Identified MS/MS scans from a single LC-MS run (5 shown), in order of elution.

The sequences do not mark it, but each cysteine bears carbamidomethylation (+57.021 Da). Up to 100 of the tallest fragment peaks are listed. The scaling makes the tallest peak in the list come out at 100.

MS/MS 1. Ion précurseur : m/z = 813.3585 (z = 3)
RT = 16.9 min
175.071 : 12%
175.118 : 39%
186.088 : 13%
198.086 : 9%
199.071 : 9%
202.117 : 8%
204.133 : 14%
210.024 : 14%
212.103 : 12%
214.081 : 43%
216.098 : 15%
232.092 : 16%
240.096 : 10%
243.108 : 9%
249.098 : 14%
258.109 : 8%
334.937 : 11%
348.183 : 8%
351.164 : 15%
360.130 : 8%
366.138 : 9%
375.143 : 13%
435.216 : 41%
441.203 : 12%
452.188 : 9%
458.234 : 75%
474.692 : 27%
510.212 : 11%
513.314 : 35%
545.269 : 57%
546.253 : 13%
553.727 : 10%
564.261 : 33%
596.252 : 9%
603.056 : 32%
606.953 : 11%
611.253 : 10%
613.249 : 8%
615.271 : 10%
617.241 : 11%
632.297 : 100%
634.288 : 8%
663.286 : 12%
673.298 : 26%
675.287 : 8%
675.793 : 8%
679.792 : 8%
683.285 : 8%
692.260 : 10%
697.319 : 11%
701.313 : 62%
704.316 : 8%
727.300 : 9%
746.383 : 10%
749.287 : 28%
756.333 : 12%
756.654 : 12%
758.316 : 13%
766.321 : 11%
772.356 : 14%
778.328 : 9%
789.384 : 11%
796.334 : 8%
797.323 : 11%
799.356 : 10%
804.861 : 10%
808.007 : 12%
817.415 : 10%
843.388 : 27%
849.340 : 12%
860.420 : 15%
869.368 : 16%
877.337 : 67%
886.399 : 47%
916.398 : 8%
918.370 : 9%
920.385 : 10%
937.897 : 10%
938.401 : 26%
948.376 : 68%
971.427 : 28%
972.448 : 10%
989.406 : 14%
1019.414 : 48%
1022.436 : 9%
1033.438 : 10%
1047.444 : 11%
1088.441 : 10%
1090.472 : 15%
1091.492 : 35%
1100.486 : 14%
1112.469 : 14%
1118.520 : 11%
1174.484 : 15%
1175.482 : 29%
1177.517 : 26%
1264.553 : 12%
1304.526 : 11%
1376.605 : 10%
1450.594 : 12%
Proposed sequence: SSGFGQHGSGSGQSSGFGQHESGSGK, probability 0.90
PTMs: none
Bond coverage: 12 of 25
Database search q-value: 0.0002
Species: Homo sapiens
Cleavage: one end was not made by the enzyme
Ions assigned: {"204.133": "y2", "348.183": "y4", "435.216": "y5", "564.261": "y6", "351.164": "y7^2", "886.399": "y9", "1177.517": "y12", "1264.553": "y13", "175.071": "b2", "232.092": "b3", "758.316": "b8", "989.406": "b11", "1174.484": "b13", "869.368": "b19^2", "937.897": "b20^2", "546.253": "y6-H2O", "214.081": "b3-H2O", "683.285": "b7-H2O", "796.334": "b18-H2O^2", "452.188": "GQHE internal"}

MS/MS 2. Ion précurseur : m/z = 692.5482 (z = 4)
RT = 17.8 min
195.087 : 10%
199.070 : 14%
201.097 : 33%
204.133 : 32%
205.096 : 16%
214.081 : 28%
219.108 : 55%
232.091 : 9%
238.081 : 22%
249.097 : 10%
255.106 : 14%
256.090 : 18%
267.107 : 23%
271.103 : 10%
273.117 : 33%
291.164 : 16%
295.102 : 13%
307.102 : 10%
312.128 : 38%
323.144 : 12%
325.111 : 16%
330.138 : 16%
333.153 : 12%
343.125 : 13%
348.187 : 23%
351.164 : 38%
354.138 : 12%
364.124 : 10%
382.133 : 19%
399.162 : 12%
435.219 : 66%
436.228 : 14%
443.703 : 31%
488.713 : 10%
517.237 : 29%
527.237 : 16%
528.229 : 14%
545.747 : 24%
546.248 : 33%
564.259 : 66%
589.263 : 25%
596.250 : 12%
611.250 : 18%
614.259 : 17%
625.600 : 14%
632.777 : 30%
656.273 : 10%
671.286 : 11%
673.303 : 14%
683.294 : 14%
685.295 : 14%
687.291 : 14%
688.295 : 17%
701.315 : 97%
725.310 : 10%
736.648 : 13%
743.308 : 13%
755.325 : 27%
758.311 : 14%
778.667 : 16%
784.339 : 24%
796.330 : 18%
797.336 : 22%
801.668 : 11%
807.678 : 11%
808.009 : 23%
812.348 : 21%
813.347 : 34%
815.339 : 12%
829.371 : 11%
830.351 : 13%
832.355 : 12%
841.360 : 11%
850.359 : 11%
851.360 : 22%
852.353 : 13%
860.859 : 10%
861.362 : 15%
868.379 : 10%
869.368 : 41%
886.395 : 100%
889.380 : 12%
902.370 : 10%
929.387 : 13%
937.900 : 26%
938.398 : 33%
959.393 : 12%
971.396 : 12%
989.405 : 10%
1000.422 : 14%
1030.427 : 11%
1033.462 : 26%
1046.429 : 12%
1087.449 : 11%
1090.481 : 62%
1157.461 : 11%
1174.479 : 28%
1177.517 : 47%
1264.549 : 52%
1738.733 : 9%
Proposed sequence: GSGQSSGFGQHGSGSGQSSGFGQHESGSGK, probability 0.98
PTMs: none
Bond coverage: 21 of 29
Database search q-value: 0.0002
Species: Homo sapiens
Cleavage: one end was not made by the enzyme
Ions assigned: {"204.133": "y2", "291.164": "y3", "348.187": "y4", "435.219": "y5", "564.259": "y6", "701.315": "y7", "351.164": "y7^2", "829.371": "y8", "886.395": "y9", "443.703": "y9^2", "1033.462": "y10", "517.237": "y10^2", "1090.481": "y11", "545.747": "y11^2", "1177.517": "y12", "589.263": "y12^2", "1264.549": "y13", "632.777": "y13^2", "725.310": "y15^2", "797.336": "y17^2", "869.368": "y19^2", "937.900": "y20^2", "625.600": "y20^3", "687.291": "y22^3", "755.325": "y24^3", "784.339": "y25^3", "813.347": "y26^3", "330.138": "b4", "1030.427": "b11", "1087.449": "b12", "1174.479": "b13", "546.248": "y6-H2O", "812.348": "y8-NH3", "868.379": "y9-H2O", "832.355": "y18-NH3^2", "860.859": "y19-NH3^2", "929.387": "y20-NH3^2", "312.128": "b4-H2O", "399.162": "b5-H2O", "1157.461": "b13-NH3", "743.308": "b17-H2O^2", "688.295": "prec-NH3^4", "195.087": "HG internal", "205.096": "GF internal", "214.081": "SSG-H2O internal", "232.091": "SSG internal", "249.097": "HE-H2O internal", "255.106": "SGQ-H2O internal", "267.107": "HE internal", "273.117": "SGQ internal", "323.144": "GQH internal", "333.153": "FGQ internal", "354.138": "HES internal", "861.362": "y19-NH3^2 M+1", "938.398": "y20^2 M+1"}

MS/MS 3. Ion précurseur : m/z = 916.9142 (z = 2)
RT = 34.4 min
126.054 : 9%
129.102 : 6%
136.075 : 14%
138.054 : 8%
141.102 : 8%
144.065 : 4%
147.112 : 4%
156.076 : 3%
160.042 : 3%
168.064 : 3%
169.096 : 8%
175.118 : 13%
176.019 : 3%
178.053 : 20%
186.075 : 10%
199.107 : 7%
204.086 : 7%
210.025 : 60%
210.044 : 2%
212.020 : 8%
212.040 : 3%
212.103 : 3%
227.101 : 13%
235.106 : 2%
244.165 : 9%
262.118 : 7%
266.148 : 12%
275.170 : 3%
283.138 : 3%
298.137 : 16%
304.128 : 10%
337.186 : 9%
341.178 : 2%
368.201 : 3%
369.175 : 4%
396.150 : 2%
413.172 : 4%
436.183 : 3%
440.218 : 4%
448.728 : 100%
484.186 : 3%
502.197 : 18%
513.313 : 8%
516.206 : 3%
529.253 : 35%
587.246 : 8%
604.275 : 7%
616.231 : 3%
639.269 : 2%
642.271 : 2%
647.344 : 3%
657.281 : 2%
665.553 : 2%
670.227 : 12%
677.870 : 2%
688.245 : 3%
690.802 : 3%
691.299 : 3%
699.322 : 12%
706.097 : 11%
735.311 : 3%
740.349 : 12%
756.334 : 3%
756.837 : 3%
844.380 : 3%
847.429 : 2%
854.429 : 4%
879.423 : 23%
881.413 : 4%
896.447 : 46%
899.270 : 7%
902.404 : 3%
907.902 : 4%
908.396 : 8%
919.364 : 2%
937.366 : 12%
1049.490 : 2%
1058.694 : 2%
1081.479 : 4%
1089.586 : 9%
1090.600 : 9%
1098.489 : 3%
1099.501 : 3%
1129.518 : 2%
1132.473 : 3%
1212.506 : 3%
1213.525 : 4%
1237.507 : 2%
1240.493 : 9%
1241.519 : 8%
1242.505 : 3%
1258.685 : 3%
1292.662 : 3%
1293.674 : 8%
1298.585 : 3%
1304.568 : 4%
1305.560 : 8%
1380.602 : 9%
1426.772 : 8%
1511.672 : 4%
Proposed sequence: SSFNPAMSDPNRPPCR, probability 0.90
PTMs: only the fixed ones
Bond coverage: 7 of 15
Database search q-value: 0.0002
Species: Homo sapiens
Cleavage: one end was not made by the enzyme
Ions assigned: {"175.118": "y1", "529.253": "y4", "896.447": "y7", "1098.489": "y9", "699.322": "y12^2", "1511.672": "y13", "756.334": "y13^2", "436.183": "b4", "604.275": "b6", "735.311": "b7", "937.366": "b9", "1304.568": "b12", "879.423": "y7-NH3", "1081.479": "y9-NH3", "1212.506": "y10-NH3", "1380.602": "y12-NH3", "690.802": "y12-NH3^2", "304.128": "b3-H2O", "516.206": "b5-NH3", "587.246": "b6-NH3", "919.364": "b9-H2O", "907.902": "prec-H2O^2", "908.396": "prec-NH3^2", "283.138": "NPA internal", "368.201": "PNR internal", "502.197": "PAMSD internal", "691.299": "y12-NH3^2 M+1", "756.837": "y13^2 M+1", "1099.501": "y9 M+1"}

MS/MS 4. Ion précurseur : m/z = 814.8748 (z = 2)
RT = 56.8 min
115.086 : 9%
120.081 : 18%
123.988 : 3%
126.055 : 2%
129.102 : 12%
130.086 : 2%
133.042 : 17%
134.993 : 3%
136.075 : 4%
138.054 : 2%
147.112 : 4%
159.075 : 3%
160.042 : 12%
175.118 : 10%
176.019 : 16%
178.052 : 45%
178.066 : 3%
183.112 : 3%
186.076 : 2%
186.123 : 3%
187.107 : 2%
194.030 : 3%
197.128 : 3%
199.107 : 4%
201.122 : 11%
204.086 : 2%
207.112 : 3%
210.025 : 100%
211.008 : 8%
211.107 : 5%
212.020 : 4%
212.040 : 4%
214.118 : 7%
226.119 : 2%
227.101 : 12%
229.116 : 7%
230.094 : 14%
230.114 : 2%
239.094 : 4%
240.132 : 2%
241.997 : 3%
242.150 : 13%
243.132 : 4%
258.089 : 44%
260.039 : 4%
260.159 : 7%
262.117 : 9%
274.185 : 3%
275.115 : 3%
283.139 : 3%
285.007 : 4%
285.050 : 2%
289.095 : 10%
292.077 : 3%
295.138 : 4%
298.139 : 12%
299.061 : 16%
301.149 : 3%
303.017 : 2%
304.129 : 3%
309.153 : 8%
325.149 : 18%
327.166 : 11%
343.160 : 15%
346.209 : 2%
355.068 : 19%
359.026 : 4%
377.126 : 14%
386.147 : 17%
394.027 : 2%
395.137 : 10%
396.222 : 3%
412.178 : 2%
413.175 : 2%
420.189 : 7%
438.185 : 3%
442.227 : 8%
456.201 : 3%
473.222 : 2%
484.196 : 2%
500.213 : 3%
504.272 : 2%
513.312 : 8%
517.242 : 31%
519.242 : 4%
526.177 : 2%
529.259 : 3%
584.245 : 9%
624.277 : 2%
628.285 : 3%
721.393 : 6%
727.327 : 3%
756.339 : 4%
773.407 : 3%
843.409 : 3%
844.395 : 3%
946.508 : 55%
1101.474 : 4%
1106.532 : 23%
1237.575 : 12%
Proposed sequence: EVNVSPCPTQPCQL, probability 0.90
PTMs: only the fixed ones
Bond coverage: 7 of 13
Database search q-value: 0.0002
Species: Homo sapiens
Cleavage: one end was not made by the enzyme
Ions assigned: {"260.159": "y2", "420.189": "y3", "517.242": "y4", "229.116": "b2", "343.160": "b3", "442.227": "b4", "529.259": "b5", "242.150": "y2-H2O", "243.132": "y2-NH3", "500.213": "y4-NH3", "211.107": "b2-H2O", "325.149": "b3-H2O", "201.122": "a2", "133.042": "imm. C(cam)"}

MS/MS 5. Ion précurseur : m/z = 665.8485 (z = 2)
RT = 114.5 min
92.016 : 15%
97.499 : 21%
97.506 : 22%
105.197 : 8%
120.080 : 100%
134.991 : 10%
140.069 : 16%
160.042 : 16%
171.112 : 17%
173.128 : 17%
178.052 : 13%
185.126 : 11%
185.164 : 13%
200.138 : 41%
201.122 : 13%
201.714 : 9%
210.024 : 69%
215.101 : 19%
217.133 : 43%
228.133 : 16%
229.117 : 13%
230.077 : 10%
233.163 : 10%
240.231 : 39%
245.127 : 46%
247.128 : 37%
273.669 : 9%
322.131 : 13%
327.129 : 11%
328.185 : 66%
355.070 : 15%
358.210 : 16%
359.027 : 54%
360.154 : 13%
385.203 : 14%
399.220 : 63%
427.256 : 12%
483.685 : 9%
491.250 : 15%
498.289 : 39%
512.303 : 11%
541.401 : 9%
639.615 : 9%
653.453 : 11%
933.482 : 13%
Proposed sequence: VDIVAINDPFID, probability 0.99
PTMs: none
Bond coverage: 6 of 11
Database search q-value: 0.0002
Species: Homo sapiens
Cleavage: one end was not made by the enzyme
Ions assigned: {"247.128": "y2", "491.250": "y4", "215.101": "b2", "328.185": "b3", "427.256": "b4", "498.289": "b5", "229.117": "y2-H2O", "327.129": "NDP internal", "358.210": "PFI internal", "360.154": "DPF internal", "399.220": "DIVA internal", "120.080": "imm. F"}

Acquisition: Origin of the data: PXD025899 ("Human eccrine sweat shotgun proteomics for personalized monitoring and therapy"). The sample was prepared from Homo sapiens. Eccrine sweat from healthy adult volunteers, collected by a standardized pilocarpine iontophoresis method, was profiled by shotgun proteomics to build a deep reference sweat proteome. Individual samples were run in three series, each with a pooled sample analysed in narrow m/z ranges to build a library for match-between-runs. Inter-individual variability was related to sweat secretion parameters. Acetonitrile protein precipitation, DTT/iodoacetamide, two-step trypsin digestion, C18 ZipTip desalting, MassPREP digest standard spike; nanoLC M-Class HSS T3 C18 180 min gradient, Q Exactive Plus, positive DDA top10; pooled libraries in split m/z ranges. Sample details: run type: pooled QC. Digestion: trypsin. Instrument: Q Exactive Plus; fragmentation: HCD.